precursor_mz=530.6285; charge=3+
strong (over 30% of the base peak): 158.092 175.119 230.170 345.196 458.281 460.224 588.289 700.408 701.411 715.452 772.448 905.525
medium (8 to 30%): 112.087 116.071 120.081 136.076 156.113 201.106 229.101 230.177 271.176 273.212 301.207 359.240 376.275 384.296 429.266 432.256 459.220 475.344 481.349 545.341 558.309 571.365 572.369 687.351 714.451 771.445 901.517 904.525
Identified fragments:
175.119  y1+ +R
432.256  y4+ +SGL
545.341  y5+ +L
715.452  y7+ +GL
301.207  b1+ +(+229.16)-A
429.266  b2+ +Q
558.309  b3+ +E
687.351  b4+ +E
158.092  y1-NH3+
271.176  y2-NH3+
273.212  a1+
112.087  imm(R-NH3)
230.170  cleaved tag
Ranking:
#1 (+229.16)-AQEESTGLLSGLR | 99%
PTMs: a TMT 6/10/11-plex tag on the N-terminus | Elemental formula: C64[13C]4H117N18[15N]O24 | Calculated mass: 1588.8623 Da | Mass error: +0.8 ppm | Cleavages seen: 8 of 12 | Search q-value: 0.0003 | Source protein: General transcription factor IIH subunit 4 (GTF2H4, Q92759) | Location: 82-94 | Precursor neutral mass: 1588.864 Da | Order taken from the database: S5-T6, G7-L8, S10-L12

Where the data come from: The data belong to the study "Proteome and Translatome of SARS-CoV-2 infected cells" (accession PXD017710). Organism of origin: Homo sapiens. Recorded for this sample: run type: fraction series; material: cells; fraction: 3. Proteins were digested with trypsin. Instrument and fragmentation method: Q Exactive HF, HCD.